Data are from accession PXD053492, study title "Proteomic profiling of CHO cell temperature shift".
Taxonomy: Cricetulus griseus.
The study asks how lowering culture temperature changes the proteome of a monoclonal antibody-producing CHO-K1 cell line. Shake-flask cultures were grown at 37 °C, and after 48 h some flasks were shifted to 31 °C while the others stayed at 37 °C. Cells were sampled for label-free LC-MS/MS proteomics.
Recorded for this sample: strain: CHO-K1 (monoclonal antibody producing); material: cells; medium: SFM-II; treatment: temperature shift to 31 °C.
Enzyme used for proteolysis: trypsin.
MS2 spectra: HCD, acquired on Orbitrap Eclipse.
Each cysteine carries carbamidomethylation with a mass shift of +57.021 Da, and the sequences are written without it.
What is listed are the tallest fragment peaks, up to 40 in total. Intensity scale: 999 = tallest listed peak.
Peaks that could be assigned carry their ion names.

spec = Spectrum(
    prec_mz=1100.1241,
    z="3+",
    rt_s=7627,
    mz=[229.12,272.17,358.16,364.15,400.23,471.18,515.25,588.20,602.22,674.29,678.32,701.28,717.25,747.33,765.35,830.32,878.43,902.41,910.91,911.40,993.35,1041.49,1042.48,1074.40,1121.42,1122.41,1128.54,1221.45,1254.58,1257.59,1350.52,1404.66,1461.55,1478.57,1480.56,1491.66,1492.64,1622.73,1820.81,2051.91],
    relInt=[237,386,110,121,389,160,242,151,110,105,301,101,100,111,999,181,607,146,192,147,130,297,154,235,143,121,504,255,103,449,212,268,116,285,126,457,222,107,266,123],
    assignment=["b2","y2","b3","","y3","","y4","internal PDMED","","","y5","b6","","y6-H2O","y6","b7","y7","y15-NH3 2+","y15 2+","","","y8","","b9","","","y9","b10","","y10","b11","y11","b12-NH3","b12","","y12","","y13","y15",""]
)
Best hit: VEEPDMEDEFEQPTMSFESYLSYDQPR 99%
Error: -4.2 ppm
Matched intensity: 80%
Backbone bonds with an ion: 20 of 26
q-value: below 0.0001
Order not fixed by the main ion series: V1-E2, P4-M6, D8-E9, P13-T14, P26-R27